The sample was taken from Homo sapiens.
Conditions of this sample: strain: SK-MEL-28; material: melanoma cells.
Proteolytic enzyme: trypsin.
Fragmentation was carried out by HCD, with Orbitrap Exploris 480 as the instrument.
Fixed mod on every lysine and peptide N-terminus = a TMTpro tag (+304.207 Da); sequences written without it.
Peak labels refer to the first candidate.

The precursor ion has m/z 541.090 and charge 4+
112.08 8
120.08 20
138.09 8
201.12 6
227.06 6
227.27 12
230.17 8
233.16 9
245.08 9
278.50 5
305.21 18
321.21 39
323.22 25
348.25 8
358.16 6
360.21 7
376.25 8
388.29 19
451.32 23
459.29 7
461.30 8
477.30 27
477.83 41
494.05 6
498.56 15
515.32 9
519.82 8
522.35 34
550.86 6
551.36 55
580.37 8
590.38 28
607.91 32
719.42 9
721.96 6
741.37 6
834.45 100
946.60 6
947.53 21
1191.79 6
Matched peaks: 451.32 y1 | 522.35 y2 | 477.83 y3(2+) | 551.36 y4(2+) | 607.91 y5(2+) | 721.96 y7(2+) | 376.25 b1 | 477.30 b2 | 590.38 b3 | 719.42 b4 | 834.45 b5 | 947.53 b6 | 459.29 b2-H2O | 348.25 a1 | 227.06 ED-H2O internal | 245.08 ED internal | 358.16 IED internal | 580.37 FK internal | 120.08 Imm-F | 305.21 whole tag
Putative IDs:
#1 ATIEDILFKAK | 0.99
Calculated monoisotopic mass: 2160.3340 Da
Share of listed intensity explained: 68%
Cleavages seen: 10 of 10